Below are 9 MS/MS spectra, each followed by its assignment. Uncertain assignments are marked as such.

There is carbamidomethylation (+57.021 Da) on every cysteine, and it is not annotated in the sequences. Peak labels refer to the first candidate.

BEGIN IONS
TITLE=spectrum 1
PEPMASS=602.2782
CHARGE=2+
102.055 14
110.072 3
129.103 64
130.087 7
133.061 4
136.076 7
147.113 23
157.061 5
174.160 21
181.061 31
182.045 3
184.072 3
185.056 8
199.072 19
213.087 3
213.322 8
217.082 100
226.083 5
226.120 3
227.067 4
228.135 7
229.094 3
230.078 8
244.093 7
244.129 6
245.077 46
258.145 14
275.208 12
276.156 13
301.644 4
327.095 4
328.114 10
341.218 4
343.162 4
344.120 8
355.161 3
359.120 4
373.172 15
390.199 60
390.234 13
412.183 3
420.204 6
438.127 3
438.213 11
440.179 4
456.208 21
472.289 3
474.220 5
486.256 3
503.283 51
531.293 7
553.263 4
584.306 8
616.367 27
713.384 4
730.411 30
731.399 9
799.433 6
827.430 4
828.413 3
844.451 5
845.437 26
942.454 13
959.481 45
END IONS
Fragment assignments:
E immonium: 102.06
y1-18: 129.10
y1-17: 130.09
y1: 147.11
a2: 217.08
int. EN-18: 226.08
b2-18: 227.07
int. NL: 228.14
int. NN(deam): 230.08
int. EN: 244.09
b2: 245.08
y2-18: 258.15
y2: 276.16
int. NLL: 341.22
int. N(deam)NL: 343.16
int. NN(deam)N: 344.12
b3: 359.12
y3-17: 373.17
y3: 390.20
y4-17: 486.26
y4: 503.28
y5: 616.37
y6-17: 713.38
y6: 730.41
y7-18: 827.43
y7-17: 828.41
y7: 845.44
y8-17: 942.45
y8: 959.48
Proposed peptide: DENN(deam)NLLNEK (prob. 85%); DENNN(deam)LLNEK (prob. 15%)
These differ only in where the modification sits.
Modifications: deamidation on N4

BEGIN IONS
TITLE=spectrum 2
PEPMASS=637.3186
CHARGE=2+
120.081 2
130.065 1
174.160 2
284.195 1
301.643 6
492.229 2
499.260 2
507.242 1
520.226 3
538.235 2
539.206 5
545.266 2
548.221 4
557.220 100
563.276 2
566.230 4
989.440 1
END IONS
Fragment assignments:
F immonium: 120.08
b3: 284.20
y5: 507.24
y9: 989.44
Proposed peptide: LGIMGFFSTGDK as its M+1 isotope (prob. 60%)

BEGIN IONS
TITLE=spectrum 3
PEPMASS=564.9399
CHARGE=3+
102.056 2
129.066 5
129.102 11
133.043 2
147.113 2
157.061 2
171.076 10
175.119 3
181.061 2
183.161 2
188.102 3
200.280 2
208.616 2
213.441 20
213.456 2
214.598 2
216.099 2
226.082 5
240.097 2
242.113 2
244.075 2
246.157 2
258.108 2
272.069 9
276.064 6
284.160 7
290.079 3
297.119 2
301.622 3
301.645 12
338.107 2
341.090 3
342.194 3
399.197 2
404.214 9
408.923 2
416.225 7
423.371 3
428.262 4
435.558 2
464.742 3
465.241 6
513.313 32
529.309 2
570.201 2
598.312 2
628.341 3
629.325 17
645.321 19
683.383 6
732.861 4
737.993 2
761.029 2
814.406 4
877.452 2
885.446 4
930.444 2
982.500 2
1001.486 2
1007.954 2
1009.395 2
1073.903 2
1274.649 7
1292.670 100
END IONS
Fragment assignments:
E immonium: 102.06
y1: 175.12
y4^2+: 208.62
int. P(ox)GA: 242.11
y2: 246.16
int. GLP(ox): 284.16
y7^2+: 342.19
y4-17: 399.20
y4: 416.23
y5: 529.31
y12^2+: 598.31
y7: 683.38
y15^2+: 732.86
y10: 982.50
y13-18: 1274.65
y13: 1292.67
Proposed peptide: GGNGDPGRP(ox)GEPGLP(ox)GAR (prob. 55%)

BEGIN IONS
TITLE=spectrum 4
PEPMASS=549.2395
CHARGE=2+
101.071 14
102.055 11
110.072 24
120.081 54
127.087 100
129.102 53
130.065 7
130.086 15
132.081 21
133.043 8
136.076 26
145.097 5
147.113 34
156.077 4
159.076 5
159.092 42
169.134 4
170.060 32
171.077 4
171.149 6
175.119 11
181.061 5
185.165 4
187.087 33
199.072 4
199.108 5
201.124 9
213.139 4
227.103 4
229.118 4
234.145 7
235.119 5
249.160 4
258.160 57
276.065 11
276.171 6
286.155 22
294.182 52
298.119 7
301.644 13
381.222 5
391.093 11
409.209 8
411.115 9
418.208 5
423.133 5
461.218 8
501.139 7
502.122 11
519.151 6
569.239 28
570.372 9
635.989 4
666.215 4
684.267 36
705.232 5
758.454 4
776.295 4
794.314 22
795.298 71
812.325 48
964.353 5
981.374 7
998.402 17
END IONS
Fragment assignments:
Q immonium: 101.07
F immonium: 120.08
y1-18: 129.10
y1-17: 130.09
C(cam) immonium: 133.04
y1: 147.11
W immonium: 159.09
a2: 258.16
int. N(deam)C: 276.07
y2-18: 276.17
b2: 286.16
y2: 294.18
int. N(deam)CD: 391.09
y3: 409.21
int. CDF: 423.13
int. QN(deam)CD: 519.15
y4: 569.24
y5: 684.27
y6-18: 794.31
y6-17: 795.30
y6: 812.33
y7-17: 981.37
y7: 998.40
Proposed peptide: VWQN(deam)CDFK (prob. 99%)
Modifications: deamidation on N4
From protein: T-kininogen 1 isoform X1 (kng1.S, A0A8J1KTU5)
Protein positions: 89-96

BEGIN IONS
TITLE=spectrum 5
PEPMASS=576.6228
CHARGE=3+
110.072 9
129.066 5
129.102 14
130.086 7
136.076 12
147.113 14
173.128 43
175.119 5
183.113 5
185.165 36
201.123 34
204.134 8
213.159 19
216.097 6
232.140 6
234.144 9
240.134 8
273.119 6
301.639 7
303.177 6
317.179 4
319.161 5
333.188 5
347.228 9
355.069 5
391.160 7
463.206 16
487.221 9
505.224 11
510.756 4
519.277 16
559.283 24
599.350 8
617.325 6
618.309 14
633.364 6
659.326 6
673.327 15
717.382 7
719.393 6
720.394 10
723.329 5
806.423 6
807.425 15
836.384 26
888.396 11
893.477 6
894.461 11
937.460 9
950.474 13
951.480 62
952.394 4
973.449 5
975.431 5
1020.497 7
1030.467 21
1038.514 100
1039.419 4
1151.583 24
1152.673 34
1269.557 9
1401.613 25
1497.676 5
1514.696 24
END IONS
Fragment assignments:
H immonium: 110.07
Y immonium: 136.08
y1: 175.12
a2: 185.17
b2: 213.16
y2: 232.14
y3: 333.19
y5: 559.28
y6: 673.33
y7: 836.38
y8: 973.45
y9: 1030.47
y11-18: 1269.56
y12: 1401.61
y13-17: 1497.68
y13: 1514.70
Proposed peptide: VLINEQGHYNPETGR as its M+1 isotope (prob. 99%)
Modifications: none
From protein: C1q domain-containing protein (XELAEV_18035389mg, A0A974HC21)
Protein positions: 129-143

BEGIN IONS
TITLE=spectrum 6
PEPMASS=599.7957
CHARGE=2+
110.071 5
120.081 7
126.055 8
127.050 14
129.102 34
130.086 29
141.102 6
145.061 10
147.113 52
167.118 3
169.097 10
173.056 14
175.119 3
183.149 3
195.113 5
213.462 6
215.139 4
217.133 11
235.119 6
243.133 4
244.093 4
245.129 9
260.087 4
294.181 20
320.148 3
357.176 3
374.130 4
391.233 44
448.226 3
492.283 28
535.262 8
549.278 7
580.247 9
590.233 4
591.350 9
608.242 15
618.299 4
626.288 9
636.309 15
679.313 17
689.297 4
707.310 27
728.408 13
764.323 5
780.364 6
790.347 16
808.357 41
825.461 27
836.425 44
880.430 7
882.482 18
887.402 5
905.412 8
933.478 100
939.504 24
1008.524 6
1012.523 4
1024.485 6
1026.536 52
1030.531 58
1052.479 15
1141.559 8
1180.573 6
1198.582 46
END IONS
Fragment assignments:
H immonium: 110.07
F immonium: 120.08
y1-18: 129.10
y1-17: 130.09
a2: 145.06
y1: 147.11
b2: 173.06
int. PF-28: 217.13
int. PH: 235.12
int. PF: 245.13
b3: 260.09
y2: 294.18
b5: 374.13
y3: 391.23
y4: 492.28
a7: 580.25
b7-18: 590.23
y5: 591.35
b7: 608.24
a8: 679.31
b8-18: 689.30
b8: 707.31
y6: 728.41
a9: 780.36
b9-18: 790.35
b9: 808.36
y7: 825.46
y8: 882.48
b10-18: 887.40
b10: 905.41
y9: 939.50
y10-18: 1008.52
a11: 1024.49
y10: 1026.54
b11: 1052.48
y11: 1141.56
p: 1198.58
Proposed peptide: GDSGGPHVTPFK (prob. 99%)
Modifications: none
From protein: coagulation factor Xa (f10.L, Q6PAG2)
Protein positions: 408-419

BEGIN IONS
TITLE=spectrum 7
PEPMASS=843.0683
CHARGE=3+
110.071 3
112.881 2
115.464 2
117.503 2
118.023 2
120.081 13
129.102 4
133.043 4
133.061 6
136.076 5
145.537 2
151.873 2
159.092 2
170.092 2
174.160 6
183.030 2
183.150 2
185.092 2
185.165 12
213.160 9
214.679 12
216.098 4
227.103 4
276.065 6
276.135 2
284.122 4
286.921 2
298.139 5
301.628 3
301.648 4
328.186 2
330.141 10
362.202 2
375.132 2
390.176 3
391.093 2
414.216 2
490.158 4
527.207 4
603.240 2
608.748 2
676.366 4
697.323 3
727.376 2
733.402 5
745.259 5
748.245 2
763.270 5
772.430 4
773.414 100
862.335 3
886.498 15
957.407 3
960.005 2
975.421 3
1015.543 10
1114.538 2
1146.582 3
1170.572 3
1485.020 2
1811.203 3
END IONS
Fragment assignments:
F immonium: 120.08
C(cam) immonium: 133.04
int. FQ: 276.14
int. PGE: 284.12
int. FQN: 390.18
y6: 676.37
y7: 773.41
b8: 862.34
y8: 886.50
b9-18: 957.41
b9: 975.42
y9: 1015.54
Proposed peptide: SSLGCQNDLFQNM(ox)ELPGETLTR as its M+1 isotope (prob. 85%)
Modifications: oxidation on M13
From protein: Plasma kallikrein B1 isoform X1 (klkb1.L, A0A8J1M5A3)
Protein positions: 196-217

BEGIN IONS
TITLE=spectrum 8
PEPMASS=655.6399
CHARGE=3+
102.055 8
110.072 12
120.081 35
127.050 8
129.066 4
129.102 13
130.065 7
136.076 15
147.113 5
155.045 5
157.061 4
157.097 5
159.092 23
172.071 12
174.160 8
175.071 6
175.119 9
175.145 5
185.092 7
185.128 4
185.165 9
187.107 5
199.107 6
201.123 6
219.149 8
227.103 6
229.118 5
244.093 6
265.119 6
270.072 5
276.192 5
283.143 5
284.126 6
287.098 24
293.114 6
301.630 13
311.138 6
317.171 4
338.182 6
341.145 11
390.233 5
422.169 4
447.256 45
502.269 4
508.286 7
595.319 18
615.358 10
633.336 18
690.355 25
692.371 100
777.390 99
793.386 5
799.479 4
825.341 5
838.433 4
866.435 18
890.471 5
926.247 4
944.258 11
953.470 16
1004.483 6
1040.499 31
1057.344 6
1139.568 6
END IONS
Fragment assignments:
E immonium: 102.06
F immonium: 120.08
Y immonium: 136.08
b2-17: 155.05
b2: 172.07
y1: 175.12
b3-17: 270.07
b3: 287.10
y2: 338.18
y4: 508.29
y5: 595.32
y6: 692.37
b7: 825.34
y8: 866.44
y9: 953.47
y10: 1040.50
y11: 1139.57
Proposed peptide: GNDVEYFVSSSSPSGLYR as its M+1 isotope (prob. 99%)
Modifications: none
From protein: Protein NDNF (ndnf.S, A0A1L8HM31)
Protein positions: 130-147

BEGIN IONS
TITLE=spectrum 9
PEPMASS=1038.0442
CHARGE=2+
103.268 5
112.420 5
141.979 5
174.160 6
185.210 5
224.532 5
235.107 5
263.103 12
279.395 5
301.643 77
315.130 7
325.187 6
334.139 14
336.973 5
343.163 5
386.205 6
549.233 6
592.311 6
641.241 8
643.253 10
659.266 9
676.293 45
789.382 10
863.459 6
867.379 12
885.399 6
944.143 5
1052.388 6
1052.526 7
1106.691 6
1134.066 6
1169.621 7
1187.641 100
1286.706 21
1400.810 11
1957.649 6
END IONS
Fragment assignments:
a2: 235.11
b2: 263.10
int. AEN: 315.13
int. PLN: 325.19
b3: 334.14
int. ENV: 343.16
int. LNTG: 386.21
y5: 592.31
b6-17: 659.27
b6: 676.29
b7: 789.38
y8: 863.46
y11-18: 1169.62
y11: 1187.64
y12: 1286.71
Proposed peptide: DFAENVLVPLNTGIVSGW(ox)K (prob. 35%)

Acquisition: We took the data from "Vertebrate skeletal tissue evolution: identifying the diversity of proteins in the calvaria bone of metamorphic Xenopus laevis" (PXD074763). Organism(s): Xenopus laevis. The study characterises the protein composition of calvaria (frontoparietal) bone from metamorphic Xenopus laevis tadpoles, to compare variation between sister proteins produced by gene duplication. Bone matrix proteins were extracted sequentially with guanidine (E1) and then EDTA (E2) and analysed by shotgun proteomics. Protein digestion was performed with trypsin. Instrument of acquisition: Q Exactive HF-X. The software merged each recognised isotope cluster into one peak at charge 1.